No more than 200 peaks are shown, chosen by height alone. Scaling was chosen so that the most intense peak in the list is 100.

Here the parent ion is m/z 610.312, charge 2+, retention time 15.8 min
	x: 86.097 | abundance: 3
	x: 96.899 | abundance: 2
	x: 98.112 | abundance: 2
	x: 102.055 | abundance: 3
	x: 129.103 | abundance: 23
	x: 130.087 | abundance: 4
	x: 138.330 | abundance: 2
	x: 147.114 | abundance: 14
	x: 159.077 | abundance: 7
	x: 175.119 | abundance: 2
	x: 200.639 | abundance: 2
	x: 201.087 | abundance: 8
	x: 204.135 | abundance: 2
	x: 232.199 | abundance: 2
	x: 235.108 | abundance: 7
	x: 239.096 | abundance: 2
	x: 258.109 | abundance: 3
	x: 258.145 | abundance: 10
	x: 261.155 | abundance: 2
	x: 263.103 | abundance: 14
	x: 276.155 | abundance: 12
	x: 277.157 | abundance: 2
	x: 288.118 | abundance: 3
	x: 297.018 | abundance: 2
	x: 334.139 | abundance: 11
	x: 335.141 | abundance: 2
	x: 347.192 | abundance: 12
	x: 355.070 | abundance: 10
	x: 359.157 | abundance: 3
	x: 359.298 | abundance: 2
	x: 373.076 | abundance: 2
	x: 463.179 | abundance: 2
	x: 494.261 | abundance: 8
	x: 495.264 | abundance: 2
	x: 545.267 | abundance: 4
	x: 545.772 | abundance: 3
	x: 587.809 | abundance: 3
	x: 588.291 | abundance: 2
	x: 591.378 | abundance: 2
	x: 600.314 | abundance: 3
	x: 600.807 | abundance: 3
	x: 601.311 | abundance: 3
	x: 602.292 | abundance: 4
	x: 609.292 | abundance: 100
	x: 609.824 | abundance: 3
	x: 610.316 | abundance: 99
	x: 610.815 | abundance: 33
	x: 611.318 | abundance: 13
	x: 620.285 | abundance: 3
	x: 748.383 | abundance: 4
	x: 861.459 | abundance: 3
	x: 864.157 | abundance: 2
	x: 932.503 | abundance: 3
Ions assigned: y1 +K at 147.114, y2 +N at 261.155, y5 +TEE at 620.285, y6 +K at 748.383, y7 +L at 861.459, y8 +A at 932.503, b2 +TG at 159.077, b3 +E at 288.118, b4 +A at 359.157, y1-H2O at 129.103, y1-NH3 at 130.087, int GEA at 258.109, immonium L/I at 86.097, immonium E at 102.055
Hits: {"TGEALKTEENK": "confident"}
Explained intensity: 16%
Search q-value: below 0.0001
Source protein: Apoptosis inhibitor 5 (Api5, O35841)
Protein positions: 399-409
Taxon: Mus musculus
Measured neutral mass: 1218.609 Da

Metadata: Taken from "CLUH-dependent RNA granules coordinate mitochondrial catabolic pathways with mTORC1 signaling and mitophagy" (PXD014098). In terms of species, the sample is from Mus musculus. Sample conditions: material: primary hepatocytes; genotype: liver-specific Cluh knockout. enzyme=trypsin. Acquired on Q Exactive with HCD.